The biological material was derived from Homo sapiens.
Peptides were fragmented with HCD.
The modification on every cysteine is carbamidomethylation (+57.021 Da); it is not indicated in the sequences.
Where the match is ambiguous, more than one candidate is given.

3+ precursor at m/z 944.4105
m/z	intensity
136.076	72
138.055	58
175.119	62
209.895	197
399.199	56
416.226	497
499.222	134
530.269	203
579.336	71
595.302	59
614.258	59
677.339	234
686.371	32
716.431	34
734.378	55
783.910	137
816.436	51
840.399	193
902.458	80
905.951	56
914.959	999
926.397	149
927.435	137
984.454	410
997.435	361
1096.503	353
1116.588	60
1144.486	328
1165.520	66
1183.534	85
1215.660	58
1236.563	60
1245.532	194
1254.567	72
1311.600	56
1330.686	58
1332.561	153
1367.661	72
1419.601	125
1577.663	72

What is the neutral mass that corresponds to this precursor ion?
Mass (neutral) 2830.210 Da, computed as (m/z − 1.00728) × 3.

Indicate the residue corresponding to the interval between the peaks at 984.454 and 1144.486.
Observed difference: 160.032. Matching residue: cysteine (C) with carbamidomethylation. Residue mass: 160.031.

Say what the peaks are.
416.226 y(4)
984.454 y(9)
997.435 b(9)
1096.503 b(10)
1144.486 y(10)
677.339 y(6)
530.269 y(5)
1245.532 y(11)
840.399 y(7)
1332.561 y(12)
926.397 b(8)
927.435 y(8)
499.222 b(9)^2+
1419.601 y(13)
1183.534 b(11)
1577.663 y(15)
1254.567 b(12)
136.076 imm(Y)
1165.520 b(11)-H2O
175.119 y(1)
1236.563 b(12)-H2O
595.302 b(5)
399.199 y(4)-NH3
1311.600 b(13)

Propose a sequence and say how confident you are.
1. VINHMCGNAVSAGTSSTCGSYFNPGSR (fairly high, 90%)

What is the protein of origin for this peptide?
Pancreatic alpha-amylase (AMY2A, P04746), residues 113 to 139 (shared; other genes: 3).

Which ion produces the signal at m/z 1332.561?
m/z 1332.561 is labelled y(12), which refers to the last 12 residues (STCGSYFNPGSR), charge 1+.

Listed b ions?
b5, b8, b9, b10, b11, b12 and b13.